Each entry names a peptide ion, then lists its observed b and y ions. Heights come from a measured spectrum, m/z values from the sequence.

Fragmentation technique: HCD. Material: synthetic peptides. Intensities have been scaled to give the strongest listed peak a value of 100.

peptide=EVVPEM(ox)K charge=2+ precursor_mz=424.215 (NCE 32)
147.1128 : 11 y(1)
229.1183 : 22 b(2)
260.6254 : 29 y(4)++
294.1482 : 29 y(2)
423.1908 : 6 y(3)
520.2436 : 100 y(4)
619.3120 : 18 y(5)

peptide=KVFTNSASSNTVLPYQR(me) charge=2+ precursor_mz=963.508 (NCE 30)
189.1346 : 17 y(1)
228.1707 : 6 b(2)
375.2391 : 6 b(3)
577.3093 : 100 y(4)
690.3933 : 40 y(5)
748.3988 : 5 b(7)
789.4617 : 16 y(6)
835.4308 : 5 b(8)
890.5094 : 5 y(7)
1091.5844 : 31 y(9)
1178.6165 : 64 y(10)
1236.6219 : 6 b(12)
1249.6536 : 32 y(11)
1336.6855 : 41 y(12)
1349.7059 : 25 b(13)
1450.7285 : 37 y(13)
1551.7761 : 34 y(14)
1698.8446 : 16 y(15)

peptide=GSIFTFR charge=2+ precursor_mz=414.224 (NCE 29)
145.0608 : 5 b(2)
175.1190 : 8 y(1)
258.1448 : 5 b(3)
285.6554 : 1 y(4)++
322.1874 : 4 y(2)
405.2133 : 2 b(4)
423.2350 : 26 y(3)
570.3035 : 100 y(4)
683.3875 : 9 y(5)